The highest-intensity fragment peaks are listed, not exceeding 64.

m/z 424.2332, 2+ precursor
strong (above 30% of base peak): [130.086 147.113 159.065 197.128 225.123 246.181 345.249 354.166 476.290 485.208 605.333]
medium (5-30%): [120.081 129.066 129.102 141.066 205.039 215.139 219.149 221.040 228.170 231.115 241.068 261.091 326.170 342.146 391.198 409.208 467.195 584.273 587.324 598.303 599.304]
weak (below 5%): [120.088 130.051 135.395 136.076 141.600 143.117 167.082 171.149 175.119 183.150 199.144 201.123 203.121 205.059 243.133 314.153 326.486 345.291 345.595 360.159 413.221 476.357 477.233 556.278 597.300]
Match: ELEMVVK
Posterior probability: 99%
Not ruled out: none found
Mass error: -0.3 ppm
Cleavages seen: 5 of 6
Annotation: y1 +K (147.113), y2 +V (246.181), y3 +V (345.249), y4 +M (476.290), y5 +E (605.333), b2 +EL (243.133), y1-H2O (129.102), y1-NH3 (130.086), y2-H2O (228.170), y5-H2O (587.324), b2-H2O (225.123), b3-H2O (354.166), b4-H2O (485.208), b5-H2O (584.273), a2 (215.139), internal VV-CO (171.149), internal VV (199.144), internal MV-CO (203.121), internal MV (231.115), internal EM (261.091), internal EMV-H2O (342.146), internal EMV (360.159)

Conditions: The sample is from Homo sapiens. The proteins were cleaved with trypsin. Fragmentation mode: HCD.